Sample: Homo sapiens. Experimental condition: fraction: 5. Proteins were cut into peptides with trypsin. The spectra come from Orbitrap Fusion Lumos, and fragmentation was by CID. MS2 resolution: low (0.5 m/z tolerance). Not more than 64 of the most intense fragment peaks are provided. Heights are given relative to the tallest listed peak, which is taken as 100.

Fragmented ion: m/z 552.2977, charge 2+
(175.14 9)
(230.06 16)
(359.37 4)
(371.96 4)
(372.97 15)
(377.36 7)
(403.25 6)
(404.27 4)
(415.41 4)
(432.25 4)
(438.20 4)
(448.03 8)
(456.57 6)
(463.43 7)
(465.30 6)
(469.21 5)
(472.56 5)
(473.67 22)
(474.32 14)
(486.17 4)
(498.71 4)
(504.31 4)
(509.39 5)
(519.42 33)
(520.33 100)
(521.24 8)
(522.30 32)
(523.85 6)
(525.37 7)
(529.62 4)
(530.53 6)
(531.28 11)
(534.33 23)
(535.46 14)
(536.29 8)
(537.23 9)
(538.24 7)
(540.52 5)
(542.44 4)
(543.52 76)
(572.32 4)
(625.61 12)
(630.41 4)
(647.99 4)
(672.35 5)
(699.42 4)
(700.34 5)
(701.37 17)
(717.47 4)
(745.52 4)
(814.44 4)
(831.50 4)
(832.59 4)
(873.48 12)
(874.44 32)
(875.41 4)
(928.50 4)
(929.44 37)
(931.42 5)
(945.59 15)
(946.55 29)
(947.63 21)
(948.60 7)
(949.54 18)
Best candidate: [Acetyl]-QTSAMALLAR
Assignment confidence: 55%
Fragment ions:
929.44  b9
175.14  y1
814.44  y8-H2O